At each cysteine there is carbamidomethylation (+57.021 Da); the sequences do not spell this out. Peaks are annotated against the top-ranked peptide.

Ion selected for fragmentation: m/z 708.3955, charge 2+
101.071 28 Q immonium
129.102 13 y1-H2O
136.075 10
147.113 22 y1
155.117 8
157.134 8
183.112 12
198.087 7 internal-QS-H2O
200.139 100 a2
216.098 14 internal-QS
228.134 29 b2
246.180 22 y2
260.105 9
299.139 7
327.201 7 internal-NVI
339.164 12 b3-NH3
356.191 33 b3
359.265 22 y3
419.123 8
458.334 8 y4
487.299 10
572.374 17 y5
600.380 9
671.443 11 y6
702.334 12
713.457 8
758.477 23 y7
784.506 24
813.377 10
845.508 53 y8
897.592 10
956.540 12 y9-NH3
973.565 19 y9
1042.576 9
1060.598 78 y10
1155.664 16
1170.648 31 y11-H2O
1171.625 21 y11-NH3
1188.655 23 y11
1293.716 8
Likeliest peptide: NLQSQSSVNVIVK (0.99)
Mods: none | Formula: C60H106N18O21 | Calculated mass: 1414.7780 Da | Error: -1.1 ppm | Intensity explained: 77% | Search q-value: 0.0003 | Order taken from the database: N1-L2

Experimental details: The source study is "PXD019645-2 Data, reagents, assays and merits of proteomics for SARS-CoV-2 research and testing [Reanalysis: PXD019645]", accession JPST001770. Digestion of the proteins employed trypsin. Measurements were performed with Orbitrap Fusion Lumos as the instrument.